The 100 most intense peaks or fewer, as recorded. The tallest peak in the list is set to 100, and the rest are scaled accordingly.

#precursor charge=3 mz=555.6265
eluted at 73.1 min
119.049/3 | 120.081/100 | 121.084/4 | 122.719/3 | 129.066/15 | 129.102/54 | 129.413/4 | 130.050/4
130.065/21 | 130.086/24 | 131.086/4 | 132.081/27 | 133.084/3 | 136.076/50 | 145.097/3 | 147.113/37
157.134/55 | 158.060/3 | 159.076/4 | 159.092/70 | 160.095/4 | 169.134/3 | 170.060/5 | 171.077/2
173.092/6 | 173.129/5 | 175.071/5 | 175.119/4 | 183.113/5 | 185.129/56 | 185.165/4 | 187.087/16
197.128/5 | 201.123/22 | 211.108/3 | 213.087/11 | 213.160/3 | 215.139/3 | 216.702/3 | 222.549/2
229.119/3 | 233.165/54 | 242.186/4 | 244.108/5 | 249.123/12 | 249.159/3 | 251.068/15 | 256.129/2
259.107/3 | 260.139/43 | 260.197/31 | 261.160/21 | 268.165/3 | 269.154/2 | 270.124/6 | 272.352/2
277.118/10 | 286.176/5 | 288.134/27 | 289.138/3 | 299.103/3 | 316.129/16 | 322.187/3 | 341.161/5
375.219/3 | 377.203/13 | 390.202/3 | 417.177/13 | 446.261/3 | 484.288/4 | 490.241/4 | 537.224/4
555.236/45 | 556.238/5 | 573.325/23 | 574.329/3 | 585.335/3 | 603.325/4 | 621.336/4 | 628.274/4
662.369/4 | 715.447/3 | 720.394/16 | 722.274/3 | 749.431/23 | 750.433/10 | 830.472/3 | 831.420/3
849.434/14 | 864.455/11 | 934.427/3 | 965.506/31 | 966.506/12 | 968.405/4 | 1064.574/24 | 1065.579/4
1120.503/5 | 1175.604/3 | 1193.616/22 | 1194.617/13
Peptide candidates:
- IATWEVTDFRGELK (confident, 99%)
Modified residues: none | Monoisotopic mass: 1663.8570 Da | Intensity explained: 60% | Backbone bonds with an ion: 10 of 13 | Measured neutral mass: 1663.858 Da | Order not fixed by the main ion series: I1-A2, F9-R10, G11-E12
Peak assignments: y1 = 147.113, y2 = 260.197, y4 = 446.261, y6 = 749.431, y6²⁺ = 375.219, y7 = 864.455, y8 = 965.506, y9 = 1064.574, y10 = 1193.616, b2 = 185.129, b3 = 286.176, y1-H2O = 129.102, y1-NH3 = 130.086, y2-H2O = 242.186, y5-NH3 = 585.335, y10-H2O = 1175.604, b3-H2O = 268.165, a2 = 157.134, internal AT-CO = 145.097, internal AT = 173.092, internal VT-CO = 173.129, internal VT-H2O = 183.113, internal VT = 201.123, internal EV-H2O = 211.108, internal EV = 229.119, internal TW-CO = 260.139, internal TW-H2O = 270.124, internal TW = 288.134, internal WE = 316.129, internal TWE = 417.177, internal FRGE = 490.241, imm F = 120.081, imm W = 159.092, imm F isotope = 121.084, imm W isotope = 160.095, internal TW isotope = 289.138, y6 isotope = 750.433, y8 isotope = 966.506, y9 isotope = 1065.579, y10 isotope = 1194.617

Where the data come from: Proteolysis: trypsin. Measurements were performed with Q Exactive as the instrument.